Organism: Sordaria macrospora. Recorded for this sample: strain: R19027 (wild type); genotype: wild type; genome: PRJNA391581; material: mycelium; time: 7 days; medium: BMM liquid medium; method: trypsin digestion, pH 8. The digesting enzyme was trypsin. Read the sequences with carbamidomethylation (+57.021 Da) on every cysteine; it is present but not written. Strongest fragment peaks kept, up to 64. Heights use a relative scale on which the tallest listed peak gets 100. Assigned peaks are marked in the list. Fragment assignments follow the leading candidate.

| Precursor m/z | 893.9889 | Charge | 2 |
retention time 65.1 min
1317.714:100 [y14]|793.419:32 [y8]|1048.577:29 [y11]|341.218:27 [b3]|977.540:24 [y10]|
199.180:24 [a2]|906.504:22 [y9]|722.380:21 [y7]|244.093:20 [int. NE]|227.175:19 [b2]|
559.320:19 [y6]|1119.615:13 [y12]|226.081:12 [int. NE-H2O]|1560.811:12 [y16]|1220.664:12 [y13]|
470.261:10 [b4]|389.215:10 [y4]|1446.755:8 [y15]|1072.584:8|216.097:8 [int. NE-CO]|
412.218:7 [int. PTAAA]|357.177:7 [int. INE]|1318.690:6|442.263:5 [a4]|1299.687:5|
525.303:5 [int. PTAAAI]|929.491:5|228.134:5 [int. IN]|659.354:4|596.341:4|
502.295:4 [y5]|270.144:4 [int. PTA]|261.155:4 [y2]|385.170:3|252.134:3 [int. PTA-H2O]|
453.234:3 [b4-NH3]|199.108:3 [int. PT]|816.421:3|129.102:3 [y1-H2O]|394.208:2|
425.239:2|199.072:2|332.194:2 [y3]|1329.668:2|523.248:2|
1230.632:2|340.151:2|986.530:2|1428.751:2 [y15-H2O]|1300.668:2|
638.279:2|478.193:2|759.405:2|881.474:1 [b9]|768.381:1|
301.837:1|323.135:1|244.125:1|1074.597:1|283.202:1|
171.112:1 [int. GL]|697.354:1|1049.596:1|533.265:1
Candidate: IINEPTAAAIAYGLGANK
Confidence in the match: confident, 99%
Alternatives: -
Mods: none
Precursor error: +0.4 ppm
Share of listed intensity explained: 87%
Cleavages seen: 15 of 17
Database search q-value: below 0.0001
Order taken from the database: N17-K18